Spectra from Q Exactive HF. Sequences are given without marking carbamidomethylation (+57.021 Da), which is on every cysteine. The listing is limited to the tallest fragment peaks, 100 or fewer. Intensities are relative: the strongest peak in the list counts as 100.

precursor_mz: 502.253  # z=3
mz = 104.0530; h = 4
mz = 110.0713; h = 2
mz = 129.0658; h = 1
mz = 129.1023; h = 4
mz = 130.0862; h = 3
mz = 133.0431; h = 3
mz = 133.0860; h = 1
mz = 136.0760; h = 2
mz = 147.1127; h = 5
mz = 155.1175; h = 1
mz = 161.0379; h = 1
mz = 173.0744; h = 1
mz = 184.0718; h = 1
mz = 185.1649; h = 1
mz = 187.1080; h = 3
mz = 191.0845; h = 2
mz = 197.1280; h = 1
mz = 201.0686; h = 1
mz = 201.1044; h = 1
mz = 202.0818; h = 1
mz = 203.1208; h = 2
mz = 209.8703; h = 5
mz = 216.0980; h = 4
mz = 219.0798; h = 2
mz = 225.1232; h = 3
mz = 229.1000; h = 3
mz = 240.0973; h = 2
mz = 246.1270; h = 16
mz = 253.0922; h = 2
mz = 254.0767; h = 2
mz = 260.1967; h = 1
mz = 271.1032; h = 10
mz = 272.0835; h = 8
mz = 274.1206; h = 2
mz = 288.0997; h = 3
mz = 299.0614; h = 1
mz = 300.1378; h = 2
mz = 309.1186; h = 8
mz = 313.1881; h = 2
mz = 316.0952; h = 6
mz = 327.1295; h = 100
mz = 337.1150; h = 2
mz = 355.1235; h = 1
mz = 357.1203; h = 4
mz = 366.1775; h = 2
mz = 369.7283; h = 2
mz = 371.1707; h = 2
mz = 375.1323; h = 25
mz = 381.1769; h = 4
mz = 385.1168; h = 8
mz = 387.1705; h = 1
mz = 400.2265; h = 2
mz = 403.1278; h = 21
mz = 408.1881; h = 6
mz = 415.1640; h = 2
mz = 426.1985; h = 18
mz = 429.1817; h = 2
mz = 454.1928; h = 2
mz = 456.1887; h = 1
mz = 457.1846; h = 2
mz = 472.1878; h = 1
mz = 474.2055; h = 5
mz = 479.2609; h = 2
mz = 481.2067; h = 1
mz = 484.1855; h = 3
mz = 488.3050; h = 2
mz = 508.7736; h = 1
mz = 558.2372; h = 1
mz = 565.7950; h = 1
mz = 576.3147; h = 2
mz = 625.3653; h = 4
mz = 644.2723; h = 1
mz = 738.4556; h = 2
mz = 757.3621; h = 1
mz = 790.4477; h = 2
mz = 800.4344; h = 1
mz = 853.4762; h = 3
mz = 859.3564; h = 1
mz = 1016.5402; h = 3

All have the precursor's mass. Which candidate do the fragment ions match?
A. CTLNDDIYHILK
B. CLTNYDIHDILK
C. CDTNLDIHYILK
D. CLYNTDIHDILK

The answer is B.

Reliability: secure
Peak assignments: y1 147.11, y2 260.20, y4 488.31, y5 625.37, y5++ 313.19, y6 738.46, y6++ 369.73, y7 853.48, y8 1016.54, y8++ 508.77, y9++ 565.80, b2 274.12, y1-H2O 129.10, y1-NH3 130.09, b4-NH3 472.19, a1 133.04, a2 246.13, imm(H) 110.07, imm(Y) 136.08